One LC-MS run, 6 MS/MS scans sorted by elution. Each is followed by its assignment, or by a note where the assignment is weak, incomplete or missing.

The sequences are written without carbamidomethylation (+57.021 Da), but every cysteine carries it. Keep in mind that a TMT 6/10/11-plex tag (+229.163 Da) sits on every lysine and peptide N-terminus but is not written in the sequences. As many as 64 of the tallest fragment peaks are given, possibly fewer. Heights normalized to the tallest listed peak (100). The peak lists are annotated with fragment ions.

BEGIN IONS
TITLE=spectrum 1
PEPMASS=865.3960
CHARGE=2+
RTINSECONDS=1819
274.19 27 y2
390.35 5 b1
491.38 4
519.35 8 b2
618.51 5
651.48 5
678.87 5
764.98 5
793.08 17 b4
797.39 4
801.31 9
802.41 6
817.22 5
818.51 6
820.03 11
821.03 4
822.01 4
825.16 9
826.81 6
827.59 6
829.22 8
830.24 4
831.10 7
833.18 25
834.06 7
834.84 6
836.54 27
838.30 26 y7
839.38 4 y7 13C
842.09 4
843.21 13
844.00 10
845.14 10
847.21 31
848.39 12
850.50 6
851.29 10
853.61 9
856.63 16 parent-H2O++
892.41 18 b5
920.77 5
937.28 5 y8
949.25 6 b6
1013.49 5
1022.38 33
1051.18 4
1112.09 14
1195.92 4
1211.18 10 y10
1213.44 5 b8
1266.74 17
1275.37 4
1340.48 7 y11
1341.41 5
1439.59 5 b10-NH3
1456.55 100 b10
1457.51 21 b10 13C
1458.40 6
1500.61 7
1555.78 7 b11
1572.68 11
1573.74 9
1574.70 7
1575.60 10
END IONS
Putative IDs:
#1 CECNVGYTQDVR (99%)

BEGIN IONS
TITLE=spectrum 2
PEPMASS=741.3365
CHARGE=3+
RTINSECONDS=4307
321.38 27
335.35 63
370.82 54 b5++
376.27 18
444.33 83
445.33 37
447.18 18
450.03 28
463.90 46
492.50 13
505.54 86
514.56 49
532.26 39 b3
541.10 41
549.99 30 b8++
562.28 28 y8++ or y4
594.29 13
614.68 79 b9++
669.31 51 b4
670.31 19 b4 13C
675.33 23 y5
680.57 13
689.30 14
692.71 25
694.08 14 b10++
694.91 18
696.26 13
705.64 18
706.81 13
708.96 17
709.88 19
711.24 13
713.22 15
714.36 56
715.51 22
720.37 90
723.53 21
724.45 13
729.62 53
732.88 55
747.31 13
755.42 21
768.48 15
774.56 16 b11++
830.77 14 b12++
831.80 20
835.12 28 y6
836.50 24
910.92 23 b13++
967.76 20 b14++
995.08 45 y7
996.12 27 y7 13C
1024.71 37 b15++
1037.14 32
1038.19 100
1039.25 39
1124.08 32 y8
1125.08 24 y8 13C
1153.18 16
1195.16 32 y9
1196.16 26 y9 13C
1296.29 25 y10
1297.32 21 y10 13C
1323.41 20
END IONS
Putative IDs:
#1 CAAHAWTAECCLCNLR (99%)

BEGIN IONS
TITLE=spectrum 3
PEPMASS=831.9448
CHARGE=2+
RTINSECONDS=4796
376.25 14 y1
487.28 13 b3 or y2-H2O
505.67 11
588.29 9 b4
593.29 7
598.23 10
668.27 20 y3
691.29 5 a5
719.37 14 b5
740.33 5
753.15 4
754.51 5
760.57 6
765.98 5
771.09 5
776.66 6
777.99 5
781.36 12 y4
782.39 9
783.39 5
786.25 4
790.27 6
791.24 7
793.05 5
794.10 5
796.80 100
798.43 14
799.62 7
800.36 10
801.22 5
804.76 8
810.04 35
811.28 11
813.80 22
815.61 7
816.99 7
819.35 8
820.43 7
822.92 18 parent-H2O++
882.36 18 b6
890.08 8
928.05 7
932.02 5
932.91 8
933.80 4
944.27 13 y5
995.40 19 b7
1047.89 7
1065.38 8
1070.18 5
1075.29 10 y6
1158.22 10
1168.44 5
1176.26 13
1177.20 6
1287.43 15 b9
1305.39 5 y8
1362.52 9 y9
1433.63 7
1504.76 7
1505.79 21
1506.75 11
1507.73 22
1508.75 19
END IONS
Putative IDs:
#1 AGETMYLYEK (99%)

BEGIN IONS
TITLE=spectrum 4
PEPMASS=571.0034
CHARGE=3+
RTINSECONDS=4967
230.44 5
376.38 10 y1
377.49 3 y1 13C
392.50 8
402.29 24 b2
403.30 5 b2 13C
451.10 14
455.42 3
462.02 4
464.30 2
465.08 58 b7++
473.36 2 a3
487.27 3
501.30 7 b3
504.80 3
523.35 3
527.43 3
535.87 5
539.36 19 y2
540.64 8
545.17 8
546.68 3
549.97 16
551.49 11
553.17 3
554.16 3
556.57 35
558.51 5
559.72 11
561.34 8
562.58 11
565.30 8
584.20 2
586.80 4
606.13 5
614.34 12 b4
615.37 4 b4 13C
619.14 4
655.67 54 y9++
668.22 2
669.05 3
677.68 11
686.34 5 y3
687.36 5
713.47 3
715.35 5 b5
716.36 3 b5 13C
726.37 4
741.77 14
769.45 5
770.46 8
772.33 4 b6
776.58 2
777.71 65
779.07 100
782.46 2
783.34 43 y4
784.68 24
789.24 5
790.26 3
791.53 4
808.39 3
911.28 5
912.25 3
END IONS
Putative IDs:
#1 GDVLTGRPFYK (99%)

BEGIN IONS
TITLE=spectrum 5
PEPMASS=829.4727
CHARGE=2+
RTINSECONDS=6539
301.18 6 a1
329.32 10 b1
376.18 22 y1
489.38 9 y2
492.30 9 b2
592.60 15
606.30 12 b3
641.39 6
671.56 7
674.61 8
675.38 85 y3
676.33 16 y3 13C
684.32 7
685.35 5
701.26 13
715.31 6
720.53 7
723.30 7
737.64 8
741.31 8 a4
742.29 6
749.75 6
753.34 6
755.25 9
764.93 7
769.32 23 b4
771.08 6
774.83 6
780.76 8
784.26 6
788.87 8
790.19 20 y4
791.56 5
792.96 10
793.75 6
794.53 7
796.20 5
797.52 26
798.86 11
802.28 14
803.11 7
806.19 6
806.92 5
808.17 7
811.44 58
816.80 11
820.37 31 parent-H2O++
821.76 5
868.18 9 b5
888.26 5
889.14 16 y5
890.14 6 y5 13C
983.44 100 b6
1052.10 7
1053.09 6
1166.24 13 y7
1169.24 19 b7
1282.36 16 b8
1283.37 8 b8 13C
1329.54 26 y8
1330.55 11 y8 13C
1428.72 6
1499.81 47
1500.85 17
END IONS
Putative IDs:
#1 VYNYVDWIK (99%)

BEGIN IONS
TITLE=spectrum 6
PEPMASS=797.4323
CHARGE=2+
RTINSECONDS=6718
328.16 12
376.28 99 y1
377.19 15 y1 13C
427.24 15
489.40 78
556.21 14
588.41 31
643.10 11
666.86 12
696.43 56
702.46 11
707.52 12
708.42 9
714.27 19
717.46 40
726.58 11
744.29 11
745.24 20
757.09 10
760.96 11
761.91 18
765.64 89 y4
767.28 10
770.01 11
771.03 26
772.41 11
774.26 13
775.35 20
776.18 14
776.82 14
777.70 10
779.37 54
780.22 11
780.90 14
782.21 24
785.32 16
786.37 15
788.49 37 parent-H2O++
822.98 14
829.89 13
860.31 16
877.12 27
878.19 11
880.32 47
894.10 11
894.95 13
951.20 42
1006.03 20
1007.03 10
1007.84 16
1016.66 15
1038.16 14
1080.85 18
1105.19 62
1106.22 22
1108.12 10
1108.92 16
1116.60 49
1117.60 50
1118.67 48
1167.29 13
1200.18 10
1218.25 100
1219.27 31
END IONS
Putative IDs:
#1 EQDNLM[Oxidation]LEK (70%)
#2 EQDNLM[Oxidation]ELK (5%)
#3 anything else (25%)

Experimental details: Sampled organism(s): Homo sapiens. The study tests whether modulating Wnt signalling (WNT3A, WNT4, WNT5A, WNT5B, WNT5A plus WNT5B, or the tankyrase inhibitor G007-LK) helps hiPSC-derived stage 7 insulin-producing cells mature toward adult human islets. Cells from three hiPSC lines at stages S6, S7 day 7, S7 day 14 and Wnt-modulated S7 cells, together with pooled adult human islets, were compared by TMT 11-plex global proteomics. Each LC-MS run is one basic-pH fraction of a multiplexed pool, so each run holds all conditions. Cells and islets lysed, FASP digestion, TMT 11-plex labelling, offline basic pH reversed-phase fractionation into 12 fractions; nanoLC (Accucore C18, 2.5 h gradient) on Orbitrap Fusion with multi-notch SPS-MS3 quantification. Sample conditions: run type: fraction series; material: hiPSC-derived pancreatic endocrine cells and adult pancreatic islets (mixed in TMT pool); extract: basic pH reversed-phase peptide fraction. Proteins were digested with trypsin. Run on Orbitrap Fusion, fragmented with CID. Fragment m/z values are accurate only to about 0.5.